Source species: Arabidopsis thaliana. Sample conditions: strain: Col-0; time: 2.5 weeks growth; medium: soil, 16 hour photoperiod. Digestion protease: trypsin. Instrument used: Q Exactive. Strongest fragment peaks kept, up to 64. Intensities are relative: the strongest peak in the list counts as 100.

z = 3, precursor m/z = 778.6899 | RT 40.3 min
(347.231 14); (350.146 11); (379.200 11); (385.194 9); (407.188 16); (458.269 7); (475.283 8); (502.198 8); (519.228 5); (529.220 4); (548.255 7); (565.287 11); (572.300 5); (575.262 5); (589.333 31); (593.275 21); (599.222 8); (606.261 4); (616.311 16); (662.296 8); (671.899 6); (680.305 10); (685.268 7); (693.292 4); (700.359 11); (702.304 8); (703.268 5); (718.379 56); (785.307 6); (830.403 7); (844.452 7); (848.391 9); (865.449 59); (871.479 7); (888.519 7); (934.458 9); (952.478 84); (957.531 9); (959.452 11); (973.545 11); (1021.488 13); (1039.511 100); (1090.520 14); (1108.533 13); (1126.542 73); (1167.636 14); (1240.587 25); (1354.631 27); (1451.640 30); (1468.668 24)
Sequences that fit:
#1 SGVYWSWNNNSSSFENQLSK	0.99
Formula: C103H144N28O35
Theoretical neutral mass: 2333.0349 Da
Bond coverage: 12 of 19
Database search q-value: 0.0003
Measured neutral mass: 2333.048 Da
Order not fixed by the main ion series: S1-W5, N16-Q17, L18-K20
Fragment annotation: 347.231 -> y3, 589.333 -> y5, 718.379 -> y6, 865.449 -> y7, 952.478 -> y8, 1039.511 -> y9, 1126.542 -> y10, 1240.587 -> y11, 1354.631 -> y12, 1468.668 -> y13, 593.275 -> b5, 680.305 -> b6, 700.359 -> y6-18, 1108.533 -> y10-18, 1451.640 -> y13-17, 575.262 -> b5-18, 662.296 -> b6-18, 529.220 -> WNNN internal